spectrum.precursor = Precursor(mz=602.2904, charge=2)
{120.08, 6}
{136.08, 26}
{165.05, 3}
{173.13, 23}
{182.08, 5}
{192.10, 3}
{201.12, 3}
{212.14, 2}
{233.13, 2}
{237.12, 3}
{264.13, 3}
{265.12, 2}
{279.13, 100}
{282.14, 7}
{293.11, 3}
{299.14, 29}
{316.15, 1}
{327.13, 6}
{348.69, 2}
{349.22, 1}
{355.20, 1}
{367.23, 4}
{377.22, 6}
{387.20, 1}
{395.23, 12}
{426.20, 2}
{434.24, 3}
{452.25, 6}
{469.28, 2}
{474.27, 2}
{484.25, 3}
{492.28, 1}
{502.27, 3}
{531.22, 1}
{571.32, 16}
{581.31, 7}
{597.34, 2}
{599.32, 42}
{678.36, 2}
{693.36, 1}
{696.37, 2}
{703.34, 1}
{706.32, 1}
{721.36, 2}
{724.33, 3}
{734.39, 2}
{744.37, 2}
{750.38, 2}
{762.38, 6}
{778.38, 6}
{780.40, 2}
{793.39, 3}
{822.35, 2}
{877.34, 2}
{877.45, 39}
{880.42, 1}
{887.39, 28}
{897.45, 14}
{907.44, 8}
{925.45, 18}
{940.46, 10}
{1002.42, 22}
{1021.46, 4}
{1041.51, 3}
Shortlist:
  YYPPSIGFPY, probability 99%
Elemental formula: C62H78N10O15
Precursor mass error: +1.2 ppm
Matched intensity: 70%
Bonds covered: 6 of 9
Protein match: YTH domain-containing family protein 1 (YTHDF1, Q9BYJ9)
Protein positions: 59-68
Species: Homo sapiens
Observed mass: 1202.566 Da
Fragment ions:
{120.08, 6} immonium F
{136.08, 26} immonium Y
{165.05, 3} unknown
{173.13, 23} int(SI-28)
{182.08, 5} y1
{192.10, 3} unknown
{201.12, 3} int(SI)
{212.14, 2} unknown
{233.13, 2} unknown
{237.12, 3} unknown
{264.13, 3} int(PPS-18)
{265.12, 2} unknown
{279.13, 100} y2
{282.14, 7} int(PPS)
{293.11, 3} unknown
{299.14, 29} a2
{316.15, 1} unknown
{327.13, 6} b2
{348.69, 2} unknown
{349.22, 1} unknown
{355.20, 1} int(PSIG)
{367.23, 4} unknown
{377.22, 6} unknown
{387.20, 1} unknown
{395.23, 12} int(PPSI)
{426.20, 2} y3
{434.24, 3} unknown
{452.25, 6} int(PPSIG)
{469.28, 2} unknown
{474.27, 2} unknown
{484.25, 3} unknown
{492.28, 1} unknown
{502.27, 3} int(PSIGF)
{531.22, 1} unknown
{571.32, 16} unknown
{581.31, 7} unknown
{597.34, 2} unknown
{599.32, 42} int(PPSIGF)
{678.36, 2} unknown
{693.36, 1} a6
{696.37, 2} unknown
{703.34, 1} b6-18
{706.32, 1} unknown
{721.36, 2} b6
{724.33, 3} unknown
{734.39, 2} unknown
{744.37, 2} unknown
{750.38, 2} a7
{762.38, 6} y7-18
{778.38, 6} b7
{780.40, 2} y7
{793.39, 3} unknown
{822.35, 2} unknown
{877.34, 2} unknown
{877.45, 39} y8
{880.42, 1} unknown
{887.39, 28} unknown
{897.45, 14} a8
{907.44, 8} b8-18
{925.45, 18} b8
{940.46, 10} unknown
{1002.42, 22} unknown
{1021.46, 4} unknown
{1041.51, 3} unknown

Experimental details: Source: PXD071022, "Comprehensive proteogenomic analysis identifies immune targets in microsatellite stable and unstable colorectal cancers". Biological source: Homo sapiens. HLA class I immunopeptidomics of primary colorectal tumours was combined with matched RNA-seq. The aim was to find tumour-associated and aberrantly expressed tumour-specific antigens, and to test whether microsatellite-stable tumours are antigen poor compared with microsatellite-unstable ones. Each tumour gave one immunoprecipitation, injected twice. Sample conditions: material: primary tumor tissue (colon); clinical group: colorectal adenocarcinoma; extract: HLA class I peptides (W6/32 immunoprecipitation). Was there a digestion step? No, the peptides were measured without protease treatment. Instrument = Orbitrap Ascend.